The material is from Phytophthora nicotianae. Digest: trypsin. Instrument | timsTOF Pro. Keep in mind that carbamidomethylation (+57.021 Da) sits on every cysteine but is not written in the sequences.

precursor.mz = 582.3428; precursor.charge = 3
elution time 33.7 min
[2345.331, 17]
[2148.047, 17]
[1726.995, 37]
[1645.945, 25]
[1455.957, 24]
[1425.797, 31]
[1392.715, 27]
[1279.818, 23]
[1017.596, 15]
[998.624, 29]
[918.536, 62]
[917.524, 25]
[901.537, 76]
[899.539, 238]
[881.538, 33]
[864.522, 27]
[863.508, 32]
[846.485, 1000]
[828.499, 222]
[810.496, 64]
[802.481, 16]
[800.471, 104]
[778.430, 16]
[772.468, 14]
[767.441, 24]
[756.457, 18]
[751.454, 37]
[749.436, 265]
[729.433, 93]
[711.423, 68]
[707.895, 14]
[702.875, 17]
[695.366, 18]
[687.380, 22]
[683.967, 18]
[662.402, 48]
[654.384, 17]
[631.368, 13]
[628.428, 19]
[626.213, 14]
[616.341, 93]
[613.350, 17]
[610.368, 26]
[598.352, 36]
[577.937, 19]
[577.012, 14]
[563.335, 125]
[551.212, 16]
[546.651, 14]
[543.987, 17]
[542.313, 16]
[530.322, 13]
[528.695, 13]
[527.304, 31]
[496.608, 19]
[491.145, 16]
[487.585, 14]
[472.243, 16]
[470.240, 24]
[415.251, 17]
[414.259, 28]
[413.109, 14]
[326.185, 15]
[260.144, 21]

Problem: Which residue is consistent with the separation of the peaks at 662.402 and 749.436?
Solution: A difference of 87.034 is observed; it matches serine (S), residue mass 87.032.

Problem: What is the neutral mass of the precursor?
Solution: With 1.00728 as the proton mass, (m/z − 1.00728) × 3 = 1744.007 Da.

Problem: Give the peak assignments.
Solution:
  563.335 y(4)
  662.402 y(5)
  749.436 y(6)
  846.485 y(7)
  917.524 y(8)
  1645.945 y(14)
  729.433 b(6)
  828.499 b(7)
  899.539 b(8)
  542.313 b(10)++
  610.368 b(5)-H2O
  711.423 b(6)-H2O
  810.496 b(7)-H2O
  881.538 b(8)-H2O

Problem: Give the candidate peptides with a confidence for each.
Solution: {"VLKWTTVAPSVLFQR": 0.99}

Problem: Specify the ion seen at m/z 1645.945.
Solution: m/z 1645.945, ion y(14), the last 14 residues (LKWTTVAPSVLFQR), charge 1+.

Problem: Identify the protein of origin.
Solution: MARVEL domain-containing protein (L915_10788, W2GPH2), residues 144 to 158; the same sequence is also encoded elsewhere (other genes: 4).

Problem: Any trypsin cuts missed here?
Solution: The number of missed sites is 1: after K3.

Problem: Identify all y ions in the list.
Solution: y4, y5, y6, y7, y8 and y14.